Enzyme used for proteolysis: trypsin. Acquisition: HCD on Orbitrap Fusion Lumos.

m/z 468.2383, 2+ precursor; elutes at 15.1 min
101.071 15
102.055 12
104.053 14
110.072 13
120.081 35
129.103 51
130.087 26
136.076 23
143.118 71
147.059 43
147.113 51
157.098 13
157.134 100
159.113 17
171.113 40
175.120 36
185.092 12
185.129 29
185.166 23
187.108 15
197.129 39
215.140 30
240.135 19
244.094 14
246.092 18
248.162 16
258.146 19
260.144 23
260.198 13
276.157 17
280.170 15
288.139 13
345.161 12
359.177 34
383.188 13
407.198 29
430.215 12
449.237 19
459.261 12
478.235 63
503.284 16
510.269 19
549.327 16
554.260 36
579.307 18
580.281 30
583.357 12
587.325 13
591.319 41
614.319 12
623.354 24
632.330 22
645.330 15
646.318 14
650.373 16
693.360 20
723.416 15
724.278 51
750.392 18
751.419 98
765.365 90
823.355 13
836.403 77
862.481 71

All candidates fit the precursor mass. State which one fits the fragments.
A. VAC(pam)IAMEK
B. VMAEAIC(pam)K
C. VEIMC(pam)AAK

It is A, VAC(pam)IAMEK.

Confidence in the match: 0.90
Peak assignments: 102.055 immonium E, 104.053 immonium M, 129.103 y1-H2O, 130.087 y1-NH3, 143.118 a2, 147.113 y1, 171.113 b2, 258.146 y2-H2O, 276.157 y2, 345.161 b3, 359.177 int(AC(pam)I), 383.188 y6^2, 407.198 y3, 430.215 int(AC(pam)IA), 478.235 y4, 591.319 y5, 765.365 y6, 836.403 y7